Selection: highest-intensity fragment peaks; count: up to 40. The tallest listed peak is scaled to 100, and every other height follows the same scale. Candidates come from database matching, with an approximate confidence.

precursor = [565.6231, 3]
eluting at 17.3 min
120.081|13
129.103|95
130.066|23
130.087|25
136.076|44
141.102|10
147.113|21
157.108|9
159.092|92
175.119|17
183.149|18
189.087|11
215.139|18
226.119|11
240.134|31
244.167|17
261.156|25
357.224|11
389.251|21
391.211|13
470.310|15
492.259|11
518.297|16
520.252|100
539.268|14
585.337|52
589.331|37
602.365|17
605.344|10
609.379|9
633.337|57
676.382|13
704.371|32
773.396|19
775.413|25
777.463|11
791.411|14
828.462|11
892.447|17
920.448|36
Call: RAYEIASEWAEKNK
Confidence: 99%
Competing matches: none found
Elemental formula: C75H115N21O24
Theoretical neutral mass: 1693.8424 Da
Precursor mass error: +3.0 ppm
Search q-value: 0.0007
Protein: Pyruvate:ferredoxin oxidoreductase gamma subunit (porC, A0A0K2G9G6)
Position in protein: 210-223
Residues the ladder does not order: R1-Y3
Fragment annotation: 129.103 (y1-H2O), 130.087 (y1-NH3), 136.076 (immonium Y), 147.113 (y1), 159.092 (immonium W), 261.156 (y2), 389.251 (y3), 391.211 (b3), 492.259 (a4), 518.297 (y4), 520.252 (b4), 589.331 (y5), 605.344 (a5), 633.337 (b5), 676.382 (a6), 704.371 (b6), 773.396 (b7-H2O), 775.413 (y6), 791.411 (b7), 920.448 (b8)

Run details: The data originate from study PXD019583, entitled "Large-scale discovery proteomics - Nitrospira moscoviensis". The sample was taken from Nitrospira moscoviensis. The sample: strain: M-1; genome: NZ_CP011801.1; material: cells; medium: NOB mineral salts medium with nitrite; setting: membrane bioreactor, steady state; extract: membrane protein fraction (DDM solubilised). Cleaved with trypsin. Spectra from Q Exactive.